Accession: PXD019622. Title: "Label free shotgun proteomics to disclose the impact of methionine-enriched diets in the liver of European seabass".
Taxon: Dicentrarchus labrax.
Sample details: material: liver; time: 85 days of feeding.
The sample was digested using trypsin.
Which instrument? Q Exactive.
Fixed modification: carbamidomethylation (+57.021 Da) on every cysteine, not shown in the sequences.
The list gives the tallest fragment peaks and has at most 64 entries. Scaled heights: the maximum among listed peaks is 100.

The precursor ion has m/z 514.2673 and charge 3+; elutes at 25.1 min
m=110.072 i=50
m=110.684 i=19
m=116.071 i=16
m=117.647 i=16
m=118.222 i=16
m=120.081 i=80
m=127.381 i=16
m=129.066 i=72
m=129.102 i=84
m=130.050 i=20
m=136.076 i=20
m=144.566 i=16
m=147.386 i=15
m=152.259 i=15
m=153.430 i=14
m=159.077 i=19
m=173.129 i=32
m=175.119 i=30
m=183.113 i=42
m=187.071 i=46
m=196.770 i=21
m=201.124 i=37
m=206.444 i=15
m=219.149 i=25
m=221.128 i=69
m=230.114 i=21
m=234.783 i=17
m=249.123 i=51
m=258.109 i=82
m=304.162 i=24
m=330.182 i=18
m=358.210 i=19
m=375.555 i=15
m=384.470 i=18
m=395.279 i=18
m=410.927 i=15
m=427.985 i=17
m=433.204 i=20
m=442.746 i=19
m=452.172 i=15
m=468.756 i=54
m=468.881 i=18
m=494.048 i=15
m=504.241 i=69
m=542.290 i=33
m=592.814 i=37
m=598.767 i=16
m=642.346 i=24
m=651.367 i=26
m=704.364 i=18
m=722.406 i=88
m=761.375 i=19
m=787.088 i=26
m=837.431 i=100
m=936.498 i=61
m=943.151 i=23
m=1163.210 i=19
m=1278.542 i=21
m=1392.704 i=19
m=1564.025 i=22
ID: AGEVTFVDAHRPNK
Estimated confidence: 0.99
Formula: C67H105N21O21
Calculated monoisotopic mass: 1539.7794 Da
Mass error: +0.4 ppm
Share of listed intensity explained: 61%
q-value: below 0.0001
Observed mass: 1539.780 Da
Peak identities:
m=110.072 i=50 "imm. H"
m=110.684 i=19 "n/a"
m=116.071 i=16 "n/a"
m=117.647 i=16 "n/a"
m=118.222 i=16 "n/a"
m=120.081 i=80 "imm. F"
m=127.381 i=16 "n/a"
m=129.066 i=72 "b2"
m=129.102 i=84 "y1-H2O"
m=130.050 i=20 "n/a"
m=136.076 i=20 "n/a"
m=144.566 i=16 "n/a"
m=147.386 i=15 "n/a"
m=152.259 i=15 "n/a"
m=153.430 i=14 "n/a"
m=159.077 i=19 "int(GE-CO)"
m=173.129 i=32 "int(VT-CO)"
m=175.119 i=30 "n/a"
m=183.113 i=42 "int(VT-H2O)"
m=187.071 i=46 "int(GE)"
m=196.770 i=21 "n/a"
m=201.124 i=37 "int(VT)"
m=206.444 i=15 "n/a"
m=219.149 i=25 "n/a"
m=221.128 i=69 "int(TF-CO)"
m=230.114 i=21 "a3"
m=234.783 i=17 "n/a"
m=249.123 i=51 "int(TF)"
m=258.109 i=82 "b3"
m=304.162 i=24 "n/a"
m=330.182 i=18 "n/a"
m=358.210 i=19 "y3"
m=375.555 i=15 "n/a"
m=384.470 i=18 "n/a"
m=395.279 i=18 "n/a"
m=410.927 i=15 "n/a"
m=427.985 i=17 "n/a"
m=433.204 i=20 "n/a"
m=442.746 i=19 "n/a"
m=452.172 i=15 "n/a"
m=468.756 i=54 "y8(2+)"
m=468.881 i=18 "n/a"
m=494.048 i=15 "n/a"
m=504.241 i=69 "n/a"
m=542.290 i=33 "y9(2+)"
m=592.814 i=37 "y10(2+)"
m=598.767 i=16 "n/a"
m=642.346 i=24 "y11(2+)"
m=651.367 i=26 "y5"
m=704.364 i=18 "b7"
m=722.406 i=88 "y6"
m=761.375 i=19 "n/a"
m=787.088 i=26 "n/a"
m=837.431 i=100 "y7"
m=936.498 i=61 "y8"
m=943.151 i=23 "n/a"
m=1163.210 i=19 "n/a"
m=1278.542 i=21 "n/a"
m=1392.704 i=19 "n/a"
m=1564.025 i=22 "n/a"